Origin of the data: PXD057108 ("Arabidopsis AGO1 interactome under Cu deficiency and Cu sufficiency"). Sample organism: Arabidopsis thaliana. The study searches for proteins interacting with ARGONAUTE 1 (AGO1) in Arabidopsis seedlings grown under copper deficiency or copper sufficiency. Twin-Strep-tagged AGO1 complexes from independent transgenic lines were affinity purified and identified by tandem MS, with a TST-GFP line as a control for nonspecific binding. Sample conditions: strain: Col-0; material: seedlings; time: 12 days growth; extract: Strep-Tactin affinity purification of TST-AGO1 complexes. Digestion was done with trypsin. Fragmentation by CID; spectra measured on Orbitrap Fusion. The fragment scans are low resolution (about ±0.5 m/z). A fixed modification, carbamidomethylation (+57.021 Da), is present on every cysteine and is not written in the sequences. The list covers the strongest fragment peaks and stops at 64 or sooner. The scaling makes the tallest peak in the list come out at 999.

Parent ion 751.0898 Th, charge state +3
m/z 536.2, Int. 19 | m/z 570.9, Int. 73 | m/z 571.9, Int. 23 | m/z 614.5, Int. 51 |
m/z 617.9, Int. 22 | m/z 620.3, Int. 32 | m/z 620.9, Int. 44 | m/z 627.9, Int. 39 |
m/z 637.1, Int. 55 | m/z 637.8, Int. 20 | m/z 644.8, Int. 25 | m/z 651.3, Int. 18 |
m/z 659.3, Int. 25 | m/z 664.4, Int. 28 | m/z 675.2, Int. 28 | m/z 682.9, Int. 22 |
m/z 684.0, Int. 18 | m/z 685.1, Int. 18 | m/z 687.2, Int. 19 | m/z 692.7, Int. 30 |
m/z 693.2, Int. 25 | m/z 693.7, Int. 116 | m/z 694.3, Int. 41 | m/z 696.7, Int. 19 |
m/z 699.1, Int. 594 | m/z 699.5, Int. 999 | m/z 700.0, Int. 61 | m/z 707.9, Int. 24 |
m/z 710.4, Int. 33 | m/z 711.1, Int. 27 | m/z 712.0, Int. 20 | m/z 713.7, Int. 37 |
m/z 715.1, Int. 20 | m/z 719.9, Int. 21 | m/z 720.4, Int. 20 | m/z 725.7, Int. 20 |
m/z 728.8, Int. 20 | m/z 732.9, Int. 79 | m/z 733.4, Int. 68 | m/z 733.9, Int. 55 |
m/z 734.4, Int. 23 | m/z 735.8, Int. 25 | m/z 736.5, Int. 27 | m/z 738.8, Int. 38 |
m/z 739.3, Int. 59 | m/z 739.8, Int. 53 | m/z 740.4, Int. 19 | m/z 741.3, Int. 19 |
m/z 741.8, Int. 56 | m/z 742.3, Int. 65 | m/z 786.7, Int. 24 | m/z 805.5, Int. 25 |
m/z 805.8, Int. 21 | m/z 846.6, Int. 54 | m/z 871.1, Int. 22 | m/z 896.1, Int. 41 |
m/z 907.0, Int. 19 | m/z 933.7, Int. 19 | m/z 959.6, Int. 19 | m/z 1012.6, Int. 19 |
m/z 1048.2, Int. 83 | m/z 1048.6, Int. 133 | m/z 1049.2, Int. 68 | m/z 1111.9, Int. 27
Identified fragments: 614.5 = y6 | 699.5 = y19+++ | 1048.2 = y19++
Peptide matches: {"GVPEQMEIKVPSDKVGVIIGR": "90%"}
Elemental formula: C99H171N27O30S
Theoretical neutral mass: 2250.2406 Da
Intensity explained: 29%
Cleavages seen: 2 of 20
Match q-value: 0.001
Order not shown by the fragments: G1-V2, P3-V15, G16-R21